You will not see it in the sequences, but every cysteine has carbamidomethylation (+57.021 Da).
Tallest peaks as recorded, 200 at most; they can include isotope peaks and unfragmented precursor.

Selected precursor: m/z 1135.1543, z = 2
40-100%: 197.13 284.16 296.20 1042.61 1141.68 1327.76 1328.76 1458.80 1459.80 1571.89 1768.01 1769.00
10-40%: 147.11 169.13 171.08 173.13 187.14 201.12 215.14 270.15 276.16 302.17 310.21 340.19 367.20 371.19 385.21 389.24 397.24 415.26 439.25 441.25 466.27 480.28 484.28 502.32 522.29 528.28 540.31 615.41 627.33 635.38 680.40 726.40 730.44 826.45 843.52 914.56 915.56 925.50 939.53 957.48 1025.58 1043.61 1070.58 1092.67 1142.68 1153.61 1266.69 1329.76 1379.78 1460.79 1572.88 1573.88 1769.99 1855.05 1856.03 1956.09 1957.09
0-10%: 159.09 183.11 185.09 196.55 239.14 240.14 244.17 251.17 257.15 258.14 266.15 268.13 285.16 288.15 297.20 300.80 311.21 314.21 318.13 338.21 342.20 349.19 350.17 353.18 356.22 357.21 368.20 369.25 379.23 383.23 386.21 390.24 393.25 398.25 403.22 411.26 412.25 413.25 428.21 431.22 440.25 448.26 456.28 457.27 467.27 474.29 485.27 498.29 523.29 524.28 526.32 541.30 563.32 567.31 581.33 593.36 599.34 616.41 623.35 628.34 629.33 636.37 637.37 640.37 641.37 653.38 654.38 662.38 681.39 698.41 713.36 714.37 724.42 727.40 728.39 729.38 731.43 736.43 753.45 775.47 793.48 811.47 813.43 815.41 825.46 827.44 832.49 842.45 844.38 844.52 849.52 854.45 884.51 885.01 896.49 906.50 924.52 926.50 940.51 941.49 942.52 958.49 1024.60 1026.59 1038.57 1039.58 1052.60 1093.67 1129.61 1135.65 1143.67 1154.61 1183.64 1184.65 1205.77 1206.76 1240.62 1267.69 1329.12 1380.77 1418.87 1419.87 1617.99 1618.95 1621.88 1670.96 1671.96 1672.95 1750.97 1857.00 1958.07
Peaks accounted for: 147.11 y1 +K, 276.16 y2 +E, 389.24 y3 +L, 615.41 y5 +LI, 730.44 y6 +D, 843.52 y7 +L, 914.56 y8 +A, 1042.61 y9 +Q, 1141.68 y10 +V, 1327.76 y11 +W, 1458.80 y12 +M, 1571.89 y13 +L, 1670.96 y14 +V, 1768.01 y15 +P, 884.51 y15++, 1855.05 y16 +S, 1956.09 y17 +T, 215.14 b2 +LT, 314.21 b3 +V, 415.26 b4 +T, 599.34 b6 +SP, 698.41 b7 +V, 258.14 y2-H2O, 1024.60 y9-H2O, 1025.58 y9-NH3, 197.13 b2-H2O, 296.20 b3-H2O, 397.24 b4-H2O, 484.28 b5-H2O, 581.33 b6-H2O, 680.40 b7-H2O, 793.48 b8-H2O, 924.52 b9-H2O, 187.14 a2, 173.13 int. TV-CO, 183.11 int. TV-H2O, 185.09 int. SP, 201.12 int. TV, 266.15 int. SPV-H2O, 270.15 int. VTS-H2O, 284.16 int. SPV, 288.15 int. VTS, 302.17 int. TVT, 310.21 int. PVL, 318.13 int. MW, 338.21 int. ILE-H2O, 342.20 int. LDL, 356.22 int. ILE, 385.21 int. VTSP, 412.25 int. VQAL, 428.21 int. QALD, 441.25 int. PVLM, 627.33 int. PVLMW, 726.40 int. PVLMWV, 159.09 imm(W), 285.16 int. SPV isotope, 297.20 b3-H2O isotope, 311.21 int. PVL isotope, 386.21 int. VTSP isotope, 390.24 y3 isotope, 398.25 b4-H2O isotope, 628.34 int. PVLMW isotope, 681.39 b7-H2O isotope, 844.52 y7 isotope, 885.01 y15++ isotope, 915.56 y8 isotope, 1026.59 y9-NH3 isotope, 1043.61 y9 isotope, 1142.68 y10 isotope, 1328.76 y11 isotope, 1329.76 y11 2nd isotope, 1459.80 y12 isotope, 1572.88 y13 isotope, 1573.88 y13 2nd isotope, 1671.96 y14 isotope, 1769.00 y15 isotope, 1769.99 y15 2nd isotope, 1957.09 y17 isotope
Top hit: LTVTSPVLMWVQALDLILEK
Reliability: good
Alternatives: -
Modified residues: none | Elemental formula: C106H177N23O29S | Mass error: +6.0 ppm | Share of listed intensity explained: 65% | Cleavages seen: 17 of 19 | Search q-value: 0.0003 | Species: Rattus norvegicus | Neutral mass: 2268.294 Da | Residues the ladder does not order: L1-T2

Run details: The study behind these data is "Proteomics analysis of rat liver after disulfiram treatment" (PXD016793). Taxonomy: Rattus norvegicus. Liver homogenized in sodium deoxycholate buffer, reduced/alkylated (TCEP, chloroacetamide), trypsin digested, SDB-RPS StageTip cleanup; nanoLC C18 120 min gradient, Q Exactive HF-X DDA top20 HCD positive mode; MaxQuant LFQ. The sample: strain: Sprague-Dawley; material: liver; treatment: none (standard diet alone); dose: 0 mg/kg body weight; medium: standard diet; time: 12 weeks. Protease: trypsin. Which fragmentation method? HCD.